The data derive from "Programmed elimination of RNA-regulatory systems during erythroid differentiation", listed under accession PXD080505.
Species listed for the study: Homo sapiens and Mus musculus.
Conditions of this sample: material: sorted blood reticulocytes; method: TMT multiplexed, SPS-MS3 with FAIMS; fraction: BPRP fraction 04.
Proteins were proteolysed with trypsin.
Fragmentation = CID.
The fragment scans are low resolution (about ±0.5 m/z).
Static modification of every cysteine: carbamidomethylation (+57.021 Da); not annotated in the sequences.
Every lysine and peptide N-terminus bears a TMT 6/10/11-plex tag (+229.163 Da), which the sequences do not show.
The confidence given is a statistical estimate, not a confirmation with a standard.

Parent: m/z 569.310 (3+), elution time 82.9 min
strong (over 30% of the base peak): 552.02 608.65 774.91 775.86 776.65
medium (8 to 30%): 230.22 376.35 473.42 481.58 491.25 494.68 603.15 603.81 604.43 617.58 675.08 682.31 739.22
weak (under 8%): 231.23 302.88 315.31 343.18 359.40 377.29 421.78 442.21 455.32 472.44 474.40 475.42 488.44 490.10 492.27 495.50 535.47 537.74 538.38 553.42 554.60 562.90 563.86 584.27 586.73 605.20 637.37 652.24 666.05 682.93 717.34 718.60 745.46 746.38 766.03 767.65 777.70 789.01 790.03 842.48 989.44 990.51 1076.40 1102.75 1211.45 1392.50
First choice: LFFWMQEPK with a sodium ion in place of a proton (+21.982 Da) (unlocalised)
Confidence: 40%
Other candidates: FYAMFAAANNK (confidence 30%)
More than one peptide fits the precursor and some of the fragments.
Observed mass: 1704.908 Da
Matched peaks (top candidate): b_1 = 343.18 | y_1 = 376.35 | y_1 13C = 377.29 | y_5^2+ = 442.21 | b_2-H2O = 472.44 | y_2 = 473.42 | y_2 13C = 474.40 | y_7^2+ or b_7-H2O^2+ = 608.65 | b_7^2+ = 617.58 | b_8^2+ = 666.05 | y_8^2+ = 682.31